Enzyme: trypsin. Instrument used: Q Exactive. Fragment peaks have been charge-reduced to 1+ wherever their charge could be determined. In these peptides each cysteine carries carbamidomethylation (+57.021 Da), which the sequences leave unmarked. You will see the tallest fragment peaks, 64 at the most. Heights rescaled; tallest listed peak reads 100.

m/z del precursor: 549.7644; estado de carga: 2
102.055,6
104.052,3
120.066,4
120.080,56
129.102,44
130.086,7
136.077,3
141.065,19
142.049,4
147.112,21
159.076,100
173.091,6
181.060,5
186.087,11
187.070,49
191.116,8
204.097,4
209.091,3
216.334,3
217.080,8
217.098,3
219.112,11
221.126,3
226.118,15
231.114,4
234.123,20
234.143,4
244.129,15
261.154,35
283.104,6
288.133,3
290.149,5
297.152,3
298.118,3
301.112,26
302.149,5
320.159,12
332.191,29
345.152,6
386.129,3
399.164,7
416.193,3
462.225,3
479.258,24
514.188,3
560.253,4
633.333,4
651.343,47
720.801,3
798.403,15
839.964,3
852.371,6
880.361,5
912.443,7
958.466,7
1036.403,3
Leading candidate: DANFTAFANK
Probability: 99%
PTMs: none
Chemical formula: C49H71N13O16
Mass error: +0.1 ppm
Cleavages seen: 7 of 9
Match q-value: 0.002
Measured neutral mass: 1097.514 Da
Labelled peaks: 159.076 [a2], 120.080 [F immonium], 187.070 [b2], 651.343 [y6], 129.102 [y1-H2O], 261.154 [y2], 332.191 [y3], 301.112 [b3], 479.258 [y4], 147.112 [y1], 244.129 [y2-NH3], 798.403 [y7], 320.159 [int. FTA], 186.087 [int. AN], 219.112 [int. AF], 191.116 [int. AF-CO], 912.443 [y8], 130.086 [y1-NH3], 283.104 [b3-H2O], 173.091 [int. TA], 290.149 [int. AFA], 302.149 [int. FTA-H2O], 633.333 [y6-H2O]